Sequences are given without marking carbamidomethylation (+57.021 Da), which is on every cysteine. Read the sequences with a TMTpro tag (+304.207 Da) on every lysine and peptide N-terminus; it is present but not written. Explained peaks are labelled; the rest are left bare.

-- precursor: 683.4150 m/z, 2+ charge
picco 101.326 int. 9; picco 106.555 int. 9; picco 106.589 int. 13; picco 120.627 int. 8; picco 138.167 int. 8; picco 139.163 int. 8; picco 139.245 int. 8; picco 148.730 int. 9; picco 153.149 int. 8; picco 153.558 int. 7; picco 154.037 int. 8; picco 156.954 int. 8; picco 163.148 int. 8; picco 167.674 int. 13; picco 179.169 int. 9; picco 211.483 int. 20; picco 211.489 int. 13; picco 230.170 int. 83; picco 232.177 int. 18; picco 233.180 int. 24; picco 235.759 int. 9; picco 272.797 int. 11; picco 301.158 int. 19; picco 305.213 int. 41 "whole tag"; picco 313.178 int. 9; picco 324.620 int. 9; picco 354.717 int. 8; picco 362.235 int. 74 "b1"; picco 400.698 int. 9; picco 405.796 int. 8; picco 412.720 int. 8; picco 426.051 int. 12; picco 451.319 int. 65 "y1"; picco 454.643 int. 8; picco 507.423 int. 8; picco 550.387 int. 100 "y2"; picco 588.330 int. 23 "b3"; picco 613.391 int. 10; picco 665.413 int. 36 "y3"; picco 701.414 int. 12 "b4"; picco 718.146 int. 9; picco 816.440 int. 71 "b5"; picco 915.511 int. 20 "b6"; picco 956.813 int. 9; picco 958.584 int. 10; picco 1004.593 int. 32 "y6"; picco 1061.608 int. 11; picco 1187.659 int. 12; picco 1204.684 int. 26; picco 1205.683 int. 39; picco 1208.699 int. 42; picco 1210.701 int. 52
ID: GPEIDVK (0.50) or GPELDVK (0.50)
The I/L forms fit the peaks equally well.

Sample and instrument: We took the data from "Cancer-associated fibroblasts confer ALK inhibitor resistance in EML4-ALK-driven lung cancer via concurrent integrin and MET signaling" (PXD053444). The sample was prepared from Homo sapiens. The digesting enzyme was trypsin. How were the spectra acquired? On Q Exactive, using HCD.